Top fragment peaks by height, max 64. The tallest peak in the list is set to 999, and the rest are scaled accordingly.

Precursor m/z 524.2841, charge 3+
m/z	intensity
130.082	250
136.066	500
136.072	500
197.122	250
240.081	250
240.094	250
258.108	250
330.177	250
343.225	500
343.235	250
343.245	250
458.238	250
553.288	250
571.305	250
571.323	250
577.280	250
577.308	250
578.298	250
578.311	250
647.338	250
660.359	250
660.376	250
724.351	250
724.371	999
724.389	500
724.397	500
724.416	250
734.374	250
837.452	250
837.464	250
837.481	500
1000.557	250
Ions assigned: y3 at 343.235; y5 at 577.308; y6 at 724.371; y7 at 837.452; b5 at 571.305; b6 at 734.374; y6-CH4SO at 660.376
Peptide call: SLEQIYLFSM(+15.99)PVK (0.90)
Modifications: oxidation on M10
Protein: Small ribosomal subunit protein uS5 (CHLRE_01g039250v5, A0A2K3E794)
Protein positions: 75-87
Organism: Chlamydomonas reinhardtii
Neutral mass: 1569.830 Da

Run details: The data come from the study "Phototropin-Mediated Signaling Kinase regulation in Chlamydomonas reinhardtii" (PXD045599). The biological material was derived from Chlamydomonas reinhardtii. The sample was digested using trypsin. The measurements were made on TripleTOF 5600.